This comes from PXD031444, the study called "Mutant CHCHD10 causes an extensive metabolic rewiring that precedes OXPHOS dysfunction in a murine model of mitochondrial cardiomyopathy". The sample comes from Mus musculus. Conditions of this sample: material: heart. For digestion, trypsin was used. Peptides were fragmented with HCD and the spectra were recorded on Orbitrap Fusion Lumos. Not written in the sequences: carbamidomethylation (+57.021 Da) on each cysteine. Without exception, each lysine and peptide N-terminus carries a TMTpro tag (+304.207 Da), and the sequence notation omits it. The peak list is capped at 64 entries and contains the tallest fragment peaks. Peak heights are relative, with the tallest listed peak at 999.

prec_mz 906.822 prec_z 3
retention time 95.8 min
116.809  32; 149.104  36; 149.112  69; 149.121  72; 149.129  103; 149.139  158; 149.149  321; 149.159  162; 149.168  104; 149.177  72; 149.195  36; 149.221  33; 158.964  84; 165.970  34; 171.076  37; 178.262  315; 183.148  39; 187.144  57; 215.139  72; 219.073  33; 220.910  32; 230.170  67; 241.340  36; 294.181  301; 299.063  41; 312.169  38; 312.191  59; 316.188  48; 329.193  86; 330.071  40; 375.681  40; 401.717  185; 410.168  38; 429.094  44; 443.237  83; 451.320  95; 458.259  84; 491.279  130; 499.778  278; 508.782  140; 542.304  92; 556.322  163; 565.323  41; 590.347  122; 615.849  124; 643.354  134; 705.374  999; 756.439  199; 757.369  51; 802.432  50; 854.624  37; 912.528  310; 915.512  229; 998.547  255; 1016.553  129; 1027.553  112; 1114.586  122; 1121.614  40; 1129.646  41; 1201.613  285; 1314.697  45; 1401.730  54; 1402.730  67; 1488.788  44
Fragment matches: 187.144 is int LT-CO | 215.139 is int LT | 294.181 is int PLT-H2O | 312.169 is y(3)-NH3 | 312.191 is int PLT | 316.188 is int TIT | 329.193 is y(3) | 443.237 is y(4) | 491.279 is b(2) | 542.304 is y(5) | 590.347 is b(3) | 643.354 is y(6) | 705.374 is b(4) | 756.439 is y(7) | 802.432 is b(5) | 912.528 is y(9) | 915.512 is b(6) | 998.547 is b(7)-H2O | 1016.553 is b(7) | 1027.553 is y(10) | 1114.586 is y(11) | 1129.646 is b(8) | 1201.613 is y(12) | 1314.697 is y(13) | 1401.730 is y(14) | 1402.730 is y(14) 13C
Potential peptides:
1) ADVDPLTITSSLSSDGVLTVNGPR (confidence 99%)
PTMs: only the fixed ones
Elemental formula: C110[13C]7H197N29[15N]2O42
Theoretical neutral mass: 2717.4408 Da
Intensity explained: 55%
Backbone bonds with an ion: 18 of 23
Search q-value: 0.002
Taxon: Mus musculus
Order taken from the database: A1-D2, T9-S10, G16-V17, G22-R24